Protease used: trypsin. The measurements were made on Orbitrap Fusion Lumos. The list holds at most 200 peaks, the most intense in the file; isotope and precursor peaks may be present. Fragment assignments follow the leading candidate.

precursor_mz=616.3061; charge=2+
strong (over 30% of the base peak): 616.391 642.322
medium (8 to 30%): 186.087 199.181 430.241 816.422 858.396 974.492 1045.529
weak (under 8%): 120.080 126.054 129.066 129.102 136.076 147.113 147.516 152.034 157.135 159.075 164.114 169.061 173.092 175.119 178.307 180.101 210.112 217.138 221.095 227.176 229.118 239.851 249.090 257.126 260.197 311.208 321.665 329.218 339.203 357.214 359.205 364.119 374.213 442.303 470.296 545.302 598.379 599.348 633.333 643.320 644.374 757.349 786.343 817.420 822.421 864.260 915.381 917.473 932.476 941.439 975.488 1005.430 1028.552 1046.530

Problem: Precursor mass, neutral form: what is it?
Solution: 1230.598 Da, which is the difference m/z − 1.00728 multiplied by 2.

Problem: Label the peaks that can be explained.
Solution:
| m/z | ion |
|---|---|
| 175.119 | y1 |
| 359.205 | y3 |
| 430.241 | y4 |
| 642.322 | y6 |
| 321.665 | y6(2+) |
| 757.349 | y7 |
| 858.396 | y8 |
| 1005.430 | y9 |
| 227.176 | b2 |
| 374.213 | b3 |
| 941.439 | y9-CH4SO |
| 199.181 | a2 |
| 364.119 | int. M[Oxidation]TD |
| 643.320 | y6 13C |

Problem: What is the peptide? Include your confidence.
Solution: LLM[Oxidation]TDPDAPSR
Est. probability: 99%

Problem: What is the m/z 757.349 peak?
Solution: It is y7 at m/z 757.349: the last 7 residues (DPDAPSR), charge 1+.

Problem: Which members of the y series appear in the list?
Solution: y1, y3, y4, y6, y7, y8 and y9.

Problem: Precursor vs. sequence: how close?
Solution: Calculated m/z: 616.3030; error: +5.0 ppm.

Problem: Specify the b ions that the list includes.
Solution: b2 and b3.